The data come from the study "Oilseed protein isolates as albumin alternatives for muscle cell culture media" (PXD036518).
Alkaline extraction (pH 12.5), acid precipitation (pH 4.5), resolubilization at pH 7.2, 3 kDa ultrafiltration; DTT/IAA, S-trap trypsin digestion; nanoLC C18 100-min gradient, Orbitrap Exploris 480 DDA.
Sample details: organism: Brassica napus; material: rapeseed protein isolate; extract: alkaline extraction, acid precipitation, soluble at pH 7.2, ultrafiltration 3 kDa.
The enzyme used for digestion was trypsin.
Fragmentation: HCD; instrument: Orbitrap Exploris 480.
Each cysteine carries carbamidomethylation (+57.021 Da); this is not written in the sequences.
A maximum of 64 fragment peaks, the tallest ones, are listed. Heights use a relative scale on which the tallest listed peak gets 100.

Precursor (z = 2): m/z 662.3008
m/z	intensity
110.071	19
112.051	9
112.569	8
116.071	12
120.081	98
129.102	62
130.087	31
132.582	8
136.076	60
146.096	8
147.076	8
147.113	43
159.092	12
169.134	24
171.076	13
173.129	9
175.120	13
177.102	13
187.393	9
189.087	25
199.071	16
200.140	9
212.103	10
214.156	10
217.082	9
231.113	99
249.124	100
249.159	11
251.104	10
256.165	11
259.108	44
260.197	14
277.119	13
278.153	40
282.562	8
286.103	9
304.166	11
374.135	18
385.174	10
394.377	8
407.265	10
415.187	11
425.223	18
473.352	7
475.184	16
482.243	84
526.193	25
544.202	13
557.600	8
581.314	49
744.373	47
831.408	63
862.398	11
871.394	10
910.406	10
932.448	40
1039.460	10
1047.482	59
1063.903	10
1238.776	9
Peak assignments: {"147.113": "y1", "278.153": "y2", "425.223": "y3", "482.243": "y4", "581.314": "y5", "744.373": "y6", "831.408": "y7", "932.448": "y8", "1047.482": "y9", "277.119": "b2", "129.102": "y1-H2O", "130.087": "y1-NH3", "259.108": "b2-H2O", "374.135": "b3-H2O", "475.184": "b4-H2O", "249.124": "a2", "171.076": "int TS-H2O", "189.087": "int TS", "199.071": "int DT-H2O", "217.082": "int DT", "251.104": "int SY", "304.166": "int VGF", "120.081": "F immonium", "136.076": "Y immonium"}
Putative peptide: EFDTSYVGFMK
Reliability: 0.99
Modified residues: none; Formula: C61H86N12O19S; Calculated monoisotopic mass: 1322.5853 Da; Backbone bonds with an ion: 9 of 10; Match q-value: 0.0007